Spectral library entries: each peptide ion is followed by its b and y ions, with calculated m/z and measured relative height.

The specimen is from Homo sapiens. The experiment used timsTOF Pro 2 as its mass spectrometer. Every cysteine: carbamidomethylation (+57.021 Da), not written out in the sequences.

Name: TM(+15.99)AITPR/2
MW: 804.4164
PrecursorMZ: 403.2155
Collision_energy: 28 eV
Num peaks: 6
249.090 56 b2
320.127 47 b3
373.219 25 y3
486.303 76 y4
557.341 100 y5
704.376 30 y6

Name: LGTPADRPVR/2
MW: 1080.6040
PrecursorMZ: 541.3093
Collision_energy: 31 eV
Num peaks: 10
371.240 27 y3
527.341 100 y4
555.277 28 b6
642.368 29 y5
711.378 28 b7
713.405 24 y6
808.431 32 b8
810.458 10 y7
907.500 55 b9
968.527 42 y9

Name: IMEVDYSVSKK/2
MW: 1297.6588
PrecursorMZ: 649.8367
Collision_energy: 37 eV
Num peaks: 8
362.240 84 y3
374.174 96 b3
473.243 37 b4
548.340 99 y5
925.499 29 y8
1054.542 100 y9
1152.561 52 b10
1185.582 81 y10

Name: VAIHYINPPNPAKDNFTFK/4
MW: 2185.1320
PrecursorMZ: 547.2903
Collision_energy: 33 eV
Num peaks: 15
421.256 30 b4
450.235 100 y7 2+
542.297 13 y4
584.319 32 b5
656.340 32 y5
688.354 26 y12 2+
697.403 36 b6
771.367 37 y6
811.446 16 b7
883.449 43 y15 2+
899.462 26 y7
908.499 29 b8
970.499 16 y8
1067.552 48 y9
1181.595 5 y10

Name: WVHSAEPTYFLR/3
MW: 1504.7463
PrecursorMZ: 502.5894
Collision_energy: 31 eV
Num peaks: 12
288.203 76 y2
423.214 93 b3
435.271 75 y3
454.717 79 b8 2+
463.243 60 y7 2+
510.246 68 b4
581.283 61 b5
598.335 100 y4
699.382 27 y5
710.326 94 b6
796.435 50 y6
908.426 61 b8

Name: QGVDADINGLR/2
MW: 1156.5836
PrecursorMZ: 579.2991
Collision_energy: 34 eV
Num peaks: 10
345.224 53 y3
400.183 39 b4
459.267 100 y4
572.352 69 y5
687.378 49 y6
758.416 58 y7
873.442 43 y8
972.511 38 y9
983.479 49 b10
1029.532 35 y10

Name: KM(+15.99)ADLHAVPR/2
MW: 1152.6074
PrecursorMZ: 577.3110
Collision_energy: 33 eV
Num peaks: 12
272.172 57 y2
371.240 51 y3
442.277 100 y4
462.202 71 b4
579.336 73 y5
692.420 55 y6
712.345 23 b6
807.447 32 y7
878.484 78 y8
882.450 48 b8
979.503 51 b9
1025.520 24 y9

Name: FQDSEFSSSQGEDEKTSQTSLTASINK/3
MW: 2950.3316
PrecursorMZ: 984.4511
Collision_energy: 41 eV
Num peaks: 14
276.134 100 b2
478.193 90 b4
607.236 48 b5
754.304 77 b6
934.520 58 y9
1056.009 79 y20 2+
1099.525 81 y21 2+
1173.059 54 y22 2+
1237.580 51 y23 2+
1250.659 60 y12
1281.096 47 y24 2+
1338.610 40 y25 2+
1346.099 60 b25 2+
1402.639 64 y26 2+

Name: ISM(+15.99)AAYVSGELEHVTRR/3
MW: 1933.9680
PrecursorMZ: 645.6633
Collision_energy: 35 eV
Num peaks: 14
348.159 31 b3
419.196 28 b4
592.313 46 y10 2+
641.847 53 y11 2+
653.296 57 b6
668.395 49 y5
723.378 92 y12 2+
752.361 25 b14 2+
758.897 100 y13 2+
794.416 53 y14 2+
867.933 35 y15 2+
896.418 25 b9
911.449 46 y16 2+
1096.586 33 y9